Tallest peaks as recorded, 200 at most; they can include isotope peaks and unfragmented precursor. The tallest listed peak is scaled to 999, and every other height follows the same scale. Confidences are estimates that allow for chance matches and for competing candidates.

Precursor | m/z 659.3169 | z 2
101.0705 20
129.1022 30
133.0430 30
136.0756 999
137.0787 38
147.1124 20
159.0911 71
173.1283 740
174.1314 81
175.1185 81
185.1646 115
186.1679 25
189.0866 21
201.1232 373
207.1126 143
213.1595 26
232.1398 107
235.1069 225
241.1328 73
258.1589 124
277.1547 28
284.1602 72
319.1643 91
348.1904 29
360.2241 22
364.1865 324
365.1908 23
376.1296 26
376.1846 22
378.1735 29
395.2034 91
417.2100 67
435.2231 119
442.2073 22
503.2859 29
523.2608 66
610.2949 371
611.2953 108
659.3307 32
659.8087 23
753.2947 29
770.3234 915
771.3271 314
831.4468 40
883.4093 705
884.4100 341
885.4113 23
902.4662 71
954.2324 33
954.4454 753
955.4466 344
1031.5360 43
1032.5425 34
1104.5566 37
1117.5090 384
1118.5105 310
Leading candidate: SLYALC[Carbamidomethyl]SQYGR, high, 99%
PTMs: carbamidomethylation on C6
Precursor error: +0.7 ppm
Intensity explained: 89%
Cleavages seen: 9 of 10
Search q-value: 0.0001
Stretches of unproven order: S1-L2
Marked peaks: imm(Y) (136.08) | y6 (770.32) | y8 (954.45) | a2 (173.13) | y7 (883.41) | y9 (1117.51) | b2 (201.12) | y5 (610.29) | y8 iso1 (955.45) | y7 iso1 (884.41) | b3 (364.19) | y6 iso1 (771.33) | y9 iso1 (1118.51) | int YA (235.11) | int YA-CO (207.11) | b4 (435.22) | y5 iso1 (611.30) | y2 (232.14) | y3 (395.20) | y1 (175.12) | a2 iso1 (174.13) | b4-H2O (417.21) | y4 (523.26) | imm(Y) iso1 (137.08) | imm(C(cam)) (133.04) | int LYA (348.19) | y3-NH3 (378.17) | y6-NH3 (753.29) | int LY (277.15) | int C[Carbamidomethyl]SQ (376.13) | b3 iso1 (365.19) | y7 iso2 (885.41) | y7++ (442.21) | imm(Q) (101.07)

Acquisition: Peptides were generated by digestion with trypsin. The measurements were made on Q Exactive.